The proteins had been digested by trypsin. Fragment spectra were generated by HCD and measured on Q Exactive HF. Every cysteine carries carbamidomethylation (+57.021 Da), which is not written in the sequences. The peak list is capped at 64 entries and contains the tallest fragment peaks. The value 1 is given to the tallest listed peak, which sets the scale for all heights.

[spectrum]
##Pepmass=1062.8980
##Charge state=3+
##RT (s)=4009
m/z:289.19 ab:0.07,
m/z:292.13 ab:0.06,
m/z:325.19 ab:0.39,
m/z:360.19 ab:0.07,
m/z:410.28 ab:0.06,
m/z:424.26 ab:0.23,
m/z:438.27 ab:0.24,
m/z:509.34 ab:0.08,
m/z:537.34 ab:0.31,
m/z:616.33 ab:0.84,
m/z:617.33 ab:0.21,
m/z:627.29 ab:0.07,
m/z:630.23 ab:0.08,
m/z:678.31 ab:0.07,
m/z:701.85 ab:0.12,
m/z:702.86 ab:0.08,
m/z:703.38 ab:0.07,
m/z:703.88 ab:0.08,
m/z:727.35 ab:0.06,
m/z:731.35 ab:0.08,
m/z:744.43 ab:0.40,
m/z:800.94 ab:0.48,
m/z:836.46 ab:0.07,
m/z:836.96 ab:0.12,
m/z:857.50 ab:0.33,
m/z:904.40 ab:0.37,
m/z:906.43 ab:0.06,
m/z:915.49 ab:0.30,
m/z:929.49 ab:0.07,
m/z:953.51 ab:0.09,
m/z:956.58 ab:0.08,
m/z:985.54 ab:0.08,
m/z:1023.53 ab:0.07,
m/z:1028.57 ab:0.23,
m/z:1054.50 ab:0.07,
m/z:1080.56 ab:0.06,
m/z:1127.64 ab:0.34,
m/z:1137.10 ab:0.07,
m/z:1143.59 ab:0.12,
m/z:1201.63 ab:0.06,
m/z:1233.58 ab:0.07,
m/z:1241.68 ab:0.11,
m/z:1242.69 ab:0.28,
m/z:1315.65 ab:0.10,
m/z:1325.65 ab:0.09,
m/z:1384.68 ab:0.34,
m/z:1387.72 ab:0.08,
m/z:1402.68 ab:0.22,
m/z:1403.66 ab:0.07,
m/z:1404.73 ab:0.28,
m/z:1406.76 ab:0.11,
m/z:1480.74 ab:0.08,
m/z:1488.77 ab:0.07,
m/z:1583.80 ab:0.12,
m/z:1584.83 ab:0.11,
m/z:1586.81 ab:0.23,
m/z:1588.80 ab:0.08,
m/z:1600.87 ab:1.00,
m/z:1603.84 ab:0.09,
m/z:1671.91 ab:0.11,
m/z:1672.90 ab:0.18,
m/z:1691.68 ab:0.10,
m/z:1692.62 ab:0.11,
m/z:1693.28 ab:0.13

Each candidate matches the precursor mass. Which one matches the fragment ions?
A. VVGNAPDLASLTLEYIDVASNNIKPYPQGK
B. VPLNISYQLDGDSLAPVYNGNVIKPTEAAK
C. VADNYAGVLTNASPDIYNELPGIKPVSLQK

Answer B: VPLNISYQLDGDSLAPVYNGNVIKPTEAAK. Matched fragment ions of the b and y series: 0 for A, 22 for B and 0 for C.

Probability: 98%
Assignments:
289.19: y3
616.33: y6
744.43: y7
857.50: y8
956.58: y9
1127.64: y11
1241.68: y12
1404.73: y13
702.86: y13(2+)
1600.87: y15
800.94: y15(2+)
1671.91: y16
836.46: y16(2+)
1325.65: y25(2+)
424.26: b4
537.34: b5
915.49: b8
1028.57: b9
1143.59: b10
1315.65: b12
1402.68: b13
1586.81: b15
1387.72: y13-NH3
1384.68: b13-H2O
509.34: a5
292.13: internal YQ
325.19: internal PLN
360.19: internal PVY
438.27: internal PLNI
836.96: y16(2+) M+1